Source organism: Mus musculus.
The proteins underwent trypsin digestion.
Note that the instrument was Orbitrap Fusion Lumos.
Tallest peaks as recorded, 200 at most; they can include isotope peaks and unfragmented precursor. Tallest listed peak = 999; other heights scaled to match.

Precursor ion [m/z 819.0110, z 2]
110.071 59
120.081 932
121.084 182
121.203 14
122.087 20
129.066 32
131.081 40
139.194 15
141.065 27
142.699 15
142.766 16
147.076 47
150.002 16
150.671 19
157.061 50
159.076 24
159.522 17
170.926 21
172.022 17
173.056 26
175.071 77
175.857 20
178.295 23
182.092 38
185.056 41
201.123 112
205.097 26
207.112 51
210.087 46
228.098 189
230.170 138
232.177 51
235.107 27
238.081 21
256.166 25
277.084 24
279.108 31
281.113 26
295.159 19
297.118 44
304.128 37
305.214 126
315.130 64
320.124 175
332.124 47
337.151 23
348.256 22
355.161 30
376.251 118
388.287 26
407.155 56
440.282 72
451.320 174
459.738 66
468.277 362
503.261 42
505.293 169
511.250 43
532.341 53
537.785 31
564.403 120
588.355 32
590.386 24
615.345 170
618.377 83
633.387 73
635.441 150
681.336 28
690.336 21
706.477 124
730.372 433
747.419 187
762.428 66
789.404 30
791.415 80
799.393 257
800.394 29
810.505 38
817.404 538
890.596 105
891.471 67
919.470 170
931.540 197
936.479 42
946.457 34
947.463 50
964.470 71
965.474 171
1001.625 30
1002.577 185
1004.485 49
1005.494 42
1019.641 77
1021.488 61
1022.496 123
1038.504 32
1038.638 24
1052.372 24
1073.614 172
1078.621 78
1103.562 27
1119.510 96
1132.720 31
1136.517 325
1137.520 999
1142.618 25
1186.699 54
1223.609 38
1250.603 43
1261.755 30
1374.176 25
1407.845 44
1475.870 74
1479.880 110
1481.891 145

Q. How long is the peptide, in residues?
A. Residue count: 10.

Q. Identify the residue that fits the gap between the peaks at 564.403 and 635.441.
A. Gap of 71.038 observed, consistent with residue mass 71.037 for alanine (A).

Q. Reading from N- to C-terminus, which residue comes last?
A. K (lysine).

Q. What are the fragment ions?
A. 451.32 [y1]; 564.40 [y2]; 635.44 [y3]; 706.48 [y4]; 890.60 [y6]; 1019.64 [y7]; 1132.72 [y8]; 1261.76 [y9]; 376.25 [b1]; 505.29 [b2]; 618.38 [b3]; 747.42 [b4]; 931.54 [b6]; 1002.58 [b7]; 1073.61 [b8]; 1186.70 [b9]; 1001.63 [y7-18]; 348.26 [a1]; 590.39 [a3]; 256.17 [ALA internal]; 305.21 [tag ion]

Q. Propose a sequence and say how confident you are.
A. (+304.21)-AEIEALAALK(+304.21)
Assignment confidence: 99%
Next best: none found

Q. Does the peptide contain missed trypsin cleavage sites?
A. There are none.

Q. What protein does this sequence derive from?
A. Kinesin-like protein KIF1C (Kif1c, O35071), residues 769 to 778.

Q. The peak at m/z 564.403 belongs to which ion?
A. At m/z 564.403 the ion is y2, which denotes the last 2 residues (LK), charge 1+.

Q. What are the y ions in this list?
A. y1, y2, y3, y4, y6, y7, y8 and y9.